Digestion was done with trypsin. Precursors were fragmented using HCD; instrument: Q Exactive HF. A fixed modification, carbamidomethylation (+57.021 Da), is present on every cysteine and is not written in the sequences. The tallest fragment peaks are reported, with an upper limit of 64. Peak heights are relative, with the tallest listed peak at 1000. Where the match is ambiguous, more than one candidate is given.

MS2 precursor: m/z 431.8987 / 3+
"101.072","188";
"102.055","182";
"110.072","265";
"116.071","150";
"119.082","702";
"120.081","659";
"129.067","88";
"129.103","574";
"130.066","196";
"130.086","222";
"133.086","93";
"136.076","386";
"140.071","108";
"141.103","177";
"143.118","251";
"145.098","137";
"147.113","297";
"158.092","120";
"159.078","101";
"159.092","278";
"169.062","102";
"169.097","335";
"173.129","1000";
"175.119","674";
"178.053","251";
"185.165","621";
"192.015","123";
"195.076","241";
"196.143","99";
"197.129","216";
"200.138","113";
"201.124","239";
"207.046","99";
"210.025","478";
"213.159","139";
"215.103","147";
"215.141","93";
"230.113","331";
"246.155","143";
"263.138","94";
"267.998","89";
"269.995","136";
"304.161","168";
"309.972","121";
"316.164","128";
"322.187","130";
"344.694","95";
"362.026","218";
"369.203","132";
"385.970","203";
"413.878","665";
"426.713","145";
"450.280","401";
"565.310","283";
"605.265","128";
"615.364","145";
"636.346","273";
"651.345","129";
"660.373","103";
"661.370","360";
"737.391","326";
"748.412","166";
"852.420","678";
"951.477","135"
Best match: TQLVDTADKFR
How sure: 99%
Runners-up: none in contention
Modified residues: none
Formula: C56H92N16O19
Calculated monoisotopic mass: 1292.6725 Da
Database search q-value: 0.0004
Residues the ladder does not order: T1-Q2
Fragment ions:
"101.072","188" [imm Q];
"102.055","182" [none];
"110.072","265" [none];
"116.071","150" [none];
"119.082","702" [none];
"120.081","659" [imm F];
"129.067","88" [none];
"129.103","574" [none];
"130.066","196" [none];
"130.086","222" [none];
"133.086","93" [none];
"136.076","386" [none];
"140.071","108" [none];
"141.103","177" [none];
"143.118","251" [none];
"145.098","137" [none];
"147.113","297" [none];
"158.092","120" [y1-NH3];
"159.078","101" [none];
"159.092","278" [none];
"169.062","102" [none];
"169.097","335" [none];
"173.129","1000" [none];
"175.119","674" [y1];
"178.053","251" [none];
"185.165","621" [none];
"192.015","123" [none];
"195.076","241" [none];
"196.143","99" [none];
"197.129","216" [none];
"200.138","113" [none];
"201.124","239" [none];
"207.046","99" [none];
"210.025","478" [none];
"213.159","139" [none];
"215.103","147" [none];
"215.141","93" [none];
"230.113","331" [b2];
"246.155","143" [none];
"263.138","94" [none];
"267.998","89" [none];
"269.995","136" [none];
"304.161","168" [none];
"309.972","121" [none];
"316.164","128" [none];
"322.187","130" [y2];
"344.694","95" [none];
"362.026","218" [none];
"369.203","132" [y6²⁺];
"385.970","203" [none];
"413.878","665" [none];
"426.713","145" [y7²⁺];
"450.280","401" [y3];
"565.310","283" [y4];
"605.265","128" [none];
"615.364","145" [none];
"636.346","273" [y5];
"651.345","129" [none];
"660.373","103" [none];
"661.370","360" [none];
"737.391","326" [y6];
"748.412","166" [none];
"852.420","678" [y7];
"951.477","135" [y8]